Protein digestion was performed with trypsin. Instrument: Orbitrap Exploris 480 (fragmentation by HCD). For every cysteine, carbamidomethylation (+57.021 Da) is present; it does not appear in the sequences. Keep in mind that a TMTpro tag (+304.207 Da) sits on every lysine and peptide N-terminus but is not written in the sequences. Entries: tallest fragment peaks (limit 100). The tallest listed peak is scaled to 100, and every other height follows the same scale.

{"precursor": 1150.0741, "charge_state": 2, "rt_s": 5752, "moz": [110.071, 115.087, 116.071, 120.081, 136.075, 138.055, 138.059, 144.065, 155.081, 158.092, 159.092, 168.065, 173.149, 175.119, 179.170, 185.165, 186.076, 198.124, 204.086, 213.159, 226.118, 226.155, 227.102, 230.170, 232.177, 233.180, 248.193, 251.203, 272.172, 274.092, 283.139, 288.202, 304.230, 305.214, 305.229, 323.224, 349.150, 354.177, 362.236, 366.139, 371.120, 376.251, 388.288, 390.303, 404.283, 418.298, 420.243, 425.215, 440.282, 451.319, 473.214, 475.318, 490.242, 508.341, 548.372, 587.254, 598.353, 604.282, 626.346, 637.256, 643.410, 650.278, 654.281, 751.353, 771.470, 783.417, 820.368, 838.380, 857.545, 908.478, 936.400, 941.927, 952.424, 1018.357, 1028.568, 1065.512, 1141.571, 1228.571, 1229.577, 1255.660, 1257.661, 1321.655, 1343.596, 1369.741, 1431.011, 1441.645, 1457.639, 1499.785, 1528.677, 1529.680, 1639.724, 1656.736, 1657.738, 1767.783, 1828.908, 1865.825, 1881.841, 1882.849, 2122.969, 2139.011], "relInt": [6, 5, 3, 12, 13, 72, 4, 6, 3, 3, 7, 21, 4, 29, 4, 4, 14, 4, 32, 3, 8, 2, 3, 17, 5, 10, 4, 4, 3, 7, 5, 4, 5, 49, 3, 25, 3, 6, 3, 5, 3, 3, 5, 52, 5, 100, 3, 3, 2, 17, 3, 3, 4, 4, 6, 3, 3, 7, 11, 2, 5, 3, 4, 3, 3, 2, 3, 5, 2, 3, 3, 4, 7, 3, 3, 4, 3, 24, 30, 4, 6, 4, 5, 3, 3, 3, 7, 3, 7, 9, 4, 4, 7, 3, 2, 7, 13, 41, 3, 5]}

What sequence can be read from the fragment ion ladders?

A precursor at m/z 1150.0741 with charge 2+ means a neutral mass of 2298.134 Da.

The y series goes from the C-terminus, and its starting value is water plus a proton (19.018):
y1 175.119: +156.101 = R
y3 490.242: +315.123 = maybe E + W; order not shown
y4 604.282: +114.040 = N
y5 751.353: +147.071 = F
y6 838.380: +87.027 = S
y7 952.424: +114.044 = N
y8 1065.512: +113.088 = L/I
y9 1228.571: +163.059 = Y
y10 1343.596: +115.025 = D
y11 1457.639: +114.043 = N
y12 1528.677: +71.038 = A
y13 1656.736: +128.059 = Q
y15 1881.841: +225.105 = maybe P + Q; order not shown
Beyond the last y ion, up to the whole peptide (MH+): 417.30 = L/I with the terminal +304.21

Start at 1.007 (a proton) and follow the b series from the N-terminus:
b1 418.298: +417.291 = L/I with the terminal +304.21
b3 643.410: +225.112 = maybe P + Q; order not shown
b4 771.470: +128.060 = Q

These steps get as far as L[225.112]QANDYLNSFN[315.123]R, leaving the gaps open. Each L may be isoleucine.

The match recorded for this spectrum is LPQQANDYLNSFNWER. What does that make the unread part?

225.112: PQ, 225.111 by calculation
315.123: WE, 315.122 by calculation
Peptide mass: 2298.135 Da (calculated).

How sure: 99%
Peak identities: 120.081 -> Imm-F | 136.075 -> Imm-Y | 158.092 -> y1-17 | 159.092 -> Imm-W | 175.119 -> y1 | 305.214 -> whole tag | 349.150 -> internal-NSF | 354.177 -> internal-PQQ | 390.303 -> a1 | 418.298 -> b1 | 425.215 -> internal-PQQA | 473.214 -> y3-17 | 490.242 -> y3 | 587.254 -> y4-17 | 604.282 -> y4 | 643.410 -> b3 | 654.281 -> internal-PQQAND | 751.353 -> y5 | 771.470 -> b4 | 820.368 -> y6-18 | 838.380 -> y6 | 952.424 -> y7 | 1065.512 -> y8 | 1228.571 -> y9 | 1229.577 -> y9 iso1 | 1343.596 -> y10 | 1457.639 -> y11 | 1528.677 -> y12 | 1529.680 -> y12 iso1 | 1639.724 -> y13-17 | 1656.736 -> y13 | 1657.738 -> y13 iso1 | 1767.783 -> y14-17 | 1881.841 -> y15